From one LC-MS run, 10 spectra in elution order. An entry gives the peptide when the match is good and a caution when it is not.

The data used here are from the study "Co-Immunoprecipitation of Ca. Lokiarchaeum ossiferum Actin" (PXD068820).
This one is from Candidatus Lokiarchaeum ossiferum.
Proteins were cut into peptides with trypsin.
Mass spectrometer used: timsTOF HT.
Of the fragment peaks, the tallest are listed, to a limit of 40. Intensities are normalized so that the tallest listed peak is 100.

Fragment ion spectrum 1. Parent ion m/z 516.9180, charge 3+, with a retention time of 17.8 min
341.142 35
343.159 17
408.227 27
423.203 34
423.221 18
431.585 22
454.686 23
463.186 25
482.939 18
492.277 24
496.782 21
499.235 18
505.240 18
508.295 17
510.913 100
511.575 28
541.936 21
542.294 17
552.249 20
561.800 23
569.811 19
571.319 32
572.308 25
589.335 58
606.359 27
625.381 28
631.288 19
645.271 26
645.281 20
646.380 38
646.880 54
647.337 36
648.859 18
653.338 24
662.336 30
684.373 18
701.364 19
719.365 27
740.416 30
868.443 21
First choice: ERHEEEDINHLK (confidence 0.90)
Theoretical neutral mass: 1547.7328 Da; Share of listed intensity explained: 25%; Taxon: Candidatus Lokiarchaeum
Peak labels:
y7: 868.443
b3: 423.203
b4: 552.249
b5^2+: 341.142
b7^2+: 463.186
b10^2+: 645.281
precursor-H2O^3+: 510.913
int. DIN: 343.159

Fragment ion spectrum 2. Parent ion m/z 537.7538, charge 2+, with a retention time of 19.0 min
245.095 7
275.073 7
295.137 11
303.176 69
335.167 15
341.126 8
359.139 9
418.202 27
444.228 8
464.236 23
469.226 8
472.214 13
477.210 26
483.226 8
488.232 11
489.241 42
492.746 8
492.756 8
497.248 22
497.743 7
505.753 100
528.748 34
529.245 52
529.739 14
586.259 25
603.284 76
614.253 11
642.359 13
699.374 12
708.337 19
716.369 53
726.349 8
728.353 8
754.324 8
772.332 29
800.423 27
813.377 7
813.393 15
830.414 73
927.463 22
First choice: NC[+57.0215]TGPEIQR (confidence 0.98)
Theoretical neutral mass: 1073.4924 Da; Share of listed intensity explained: 27%; Taxon: Candidatus Lokiarchaeum
Peak labels:
y2: 303.176
y5: 642.359
y6: 699.374
y7: 800.423
b7: 772.332
y8-NH3^2+: 472.214
b7-H2O: 754.324
precursor-H2O^2+: 528.748
precursor-NH3^2+: 529.245

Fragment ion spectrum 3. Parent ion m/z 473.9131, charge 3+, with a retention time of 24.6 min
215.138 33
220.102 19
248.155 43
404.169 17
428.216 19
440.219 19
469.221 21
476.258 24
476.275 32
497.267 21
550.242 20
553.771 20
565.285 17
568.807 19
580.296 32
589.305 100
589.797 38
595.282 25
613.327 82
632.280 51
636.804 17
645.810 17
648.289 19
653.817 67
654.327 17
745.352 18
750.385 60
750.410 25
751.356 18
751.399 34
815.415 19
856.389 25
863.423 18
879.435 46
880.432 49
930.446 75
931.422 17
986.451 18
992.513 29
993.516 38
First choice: LEANIEHHLDTK (confidence 0.99)
Theoretical neutral mass: 1418.7154 Da; Share of listed intensity explained: 46%; Taxon: Candidatus Lokiarchaeum
Peak labels:
y4: 476.275
y5: 613.327
y6: 750.385
y7: 879.435
y7^2+: 440.219
y8: 992.513
y10^2+: 589.305
y11^2+: 653.817
b4: 428.216
y10-H2O^2+: 580.296
a2: 215.138
int. EHH: 404.169
y7 iso1: 880.432

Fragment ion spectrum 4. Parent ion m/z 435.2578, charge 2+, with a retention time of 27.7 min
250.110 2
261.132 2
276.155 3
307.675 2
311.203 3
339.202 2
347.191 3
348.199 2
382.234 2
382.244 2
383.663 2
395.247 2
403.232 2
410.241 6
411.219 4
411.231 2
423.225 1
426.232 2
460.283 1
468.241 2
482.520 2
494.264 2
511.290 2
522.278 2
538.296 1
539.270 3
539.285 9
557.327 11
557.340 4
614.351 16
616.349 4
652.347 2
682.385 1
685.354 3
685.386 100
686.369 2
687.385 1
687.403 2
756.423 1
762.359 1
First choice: AIAGPLAEK (confidence 0.99)
Theoretical neutral mass: 868.5018 Da; Share of listed intensity explained: 68%; Taxon: Candidatus Lokiarchaeum
Peak labels:
y2: 276.155
y3: 347.191
y4: 460.283
y5: 557.327
y6: 614.351
y6^2+: 307.675
y7: 685.386
b5: 410.241
a5: 382.244
int. IAGP: 339.202

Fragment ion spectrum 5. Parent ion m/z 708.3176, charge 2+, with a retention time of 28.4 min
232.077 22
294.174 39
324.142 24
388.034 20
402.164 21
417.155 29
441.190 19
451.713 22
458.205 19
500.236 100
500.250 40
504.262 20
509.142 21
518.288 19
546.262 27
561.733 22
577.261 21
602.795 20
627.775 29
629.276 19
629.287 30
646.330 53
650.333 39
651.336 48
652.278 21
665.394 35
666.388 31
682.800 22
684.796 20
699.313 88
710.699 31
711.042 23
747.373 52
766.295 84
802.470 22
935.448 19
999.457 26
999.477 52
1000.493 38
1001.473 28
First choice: GTEEPHDPVC[+57.0215]FK (confidence 0.90)
Theoretical neutral mass: 1414.6187 Da; Share of listed intensity explained: 36%; Taxon: Candidatus Lokiarchaeum
Peak labels:
y5: 650.333
y7^2+: 451.713
y8: 999.477
y8^2+: 500.236
y10^2+: 629.287
b4: 417.155
b7: 766.295
b10^2+: 561.733
precursor-H2O^2+: 699.313

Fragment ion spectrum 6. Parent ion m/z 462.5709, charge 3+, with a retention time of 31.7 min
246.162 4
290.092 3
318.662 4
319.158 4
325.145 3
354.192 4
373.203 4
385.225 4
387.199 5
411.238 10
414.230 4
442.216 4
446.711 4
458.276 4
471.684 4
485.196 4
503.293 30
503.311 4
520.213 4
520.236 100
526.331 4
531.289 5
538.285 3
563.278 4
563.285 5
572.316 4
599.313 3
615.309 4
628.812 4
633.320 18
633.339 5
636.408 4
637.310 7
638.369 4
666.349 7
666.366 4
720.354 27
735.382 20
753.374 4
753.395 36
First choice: KFQVYSIGSDNK (confidence 0.90)
Theoretical neutral mass: 1384.6987 Da; Share of listed intensity explained: 68%; Taxon: Candidatus Lokiarchaeum
Peak labels:
y5: 520.236
y6: 633.320
y7: 720.354
y8^2+: 442.216
b4: 503.293
b5: 666.366
b6: 753.395
b10^2+: 563.285
y6-H2O: 615.309
b3-NH3: 387.199
b6-H2O: 735.382
a5: 638.369

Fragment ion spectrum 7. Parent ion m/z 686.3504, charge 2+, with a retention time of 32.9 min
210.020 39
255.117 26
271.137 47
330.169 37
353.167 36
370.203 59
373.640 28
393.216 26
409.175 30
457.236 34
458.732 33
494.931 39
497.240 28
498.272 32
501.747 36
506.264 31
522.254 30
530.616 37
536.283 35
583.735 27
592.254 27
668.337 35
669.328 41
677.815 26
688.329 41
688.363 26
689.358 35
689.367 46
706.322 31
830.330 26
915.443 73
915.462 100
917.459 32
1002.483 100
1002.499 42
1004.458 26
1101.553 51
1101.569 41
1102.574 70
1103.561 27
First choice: NGVVSPEPGFGSPK (confidence 0.90)
Theoretical neutral mass: 1370.6830 Da; Share of listed intensity explained: 31%; Taxon: Candidatus Lokiarchaeum
Peak labels:
y7: 689.358
y9: 915.462
y10: 1002.483
y10^2+: 501.747
y11: 1101.553
b3: 271.137
b4: 370.203
b5: 457.236
b6-H2O: 536.283

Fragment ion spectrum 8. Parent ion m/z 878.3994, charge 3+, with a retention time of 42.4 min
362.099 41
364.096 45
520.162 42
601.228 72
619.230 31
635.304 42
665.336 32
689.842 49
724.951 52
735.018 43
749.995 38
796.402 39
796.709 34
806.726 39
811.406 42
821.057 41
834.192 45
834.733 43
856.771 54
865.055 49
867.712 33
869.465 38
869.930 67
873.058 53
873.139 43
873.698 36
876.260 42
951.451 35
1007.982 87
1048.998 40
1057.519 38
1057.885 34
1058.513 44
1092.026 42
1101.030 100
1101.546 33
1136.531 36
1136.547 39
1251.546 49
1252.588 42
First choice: MDDASVNYSEERFNEVKDEVTR (confidence 0.60)
Peak labels:
y16^2+: 1007.982
y17^2+: 1057.519
y18^2+: 1101.030
y19^2+: 1136.547
b3: 362.099
b5: 520.162
b6: 619.230
y17-NH3^2+: 1048.998
y18-H2O^2+: 1092.026
b6-H2O: 601.228

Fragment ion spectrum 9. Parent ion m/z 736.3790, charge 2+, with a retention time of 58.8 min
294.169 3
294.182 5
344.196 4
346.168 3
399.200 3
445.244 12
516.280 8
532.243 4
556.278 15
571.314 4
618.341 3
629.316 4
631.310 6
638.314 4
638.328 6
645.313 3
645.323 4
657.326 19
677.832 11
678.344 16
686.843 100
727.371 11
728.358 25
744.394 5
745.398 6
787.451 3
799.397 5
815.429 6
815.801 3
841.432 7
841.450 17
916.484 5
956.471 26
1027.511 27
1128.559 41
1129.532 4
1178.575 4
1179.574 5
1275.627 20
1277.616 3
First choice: VPFTADLATFDFK (confidence 0.99)
Theoretical neutral mass: 1470.7395 Da; Share of listed intensity explained: 84%; Taxon: Candidatus Lokiarchaeum
Peak labels:
y2: 294.182
y4: 556.278
y5: 657.326
y6: 728.358
y7: 841.450
y8: 956.471
y9: 1027.511
y10: 1128.559
y11: 1275.627
y11^2+: 638.314
y12^2+: 686.843
b3: 344.196
b4: 445.244
b5: 516.280
b6: 631.310
b7: 744.394
b8: 815.429
b9: 916.484
b11: 1178.575
y11-H2O^2+: 629.316
y12-H2O^2+: 677.832
precursor-H2O^2+: 727.371
int. PFTAD: 532.243
int. PFTADL: 645.323
b11 iso1: 1179.574

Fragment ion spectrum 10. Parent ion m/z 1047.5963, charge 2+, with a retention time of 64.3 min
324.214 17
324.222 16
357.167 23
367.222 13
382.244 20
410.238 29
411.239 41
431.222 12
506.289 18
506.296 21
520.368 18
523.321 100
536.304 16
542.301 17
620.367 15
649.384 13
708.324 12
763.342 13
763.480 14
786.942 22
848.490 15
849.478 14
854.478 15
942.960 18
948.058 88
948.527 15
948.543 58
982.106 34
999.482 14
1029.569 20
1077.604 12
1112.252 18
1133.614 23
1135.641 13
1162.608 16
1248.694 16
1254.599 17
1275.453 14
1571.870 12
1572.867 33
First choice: AQPLLPVEIGPTTQIFLEK (confidence 0.90)
Theoretical neutral mass: 2093.1772 Da; Share of listed intensity explained: 38%; Taxon: Candidatus Lokiarchaeum
Peak labels:
y4: 536.304
y5: 649.384
y10: 1133.614
y14: 1571.870
y17^2+: 948.058
b4: 410.238
b5: 523.321
b6: 620.367
b8: 848.490
b5-NH3: 506.296
a4: 382.244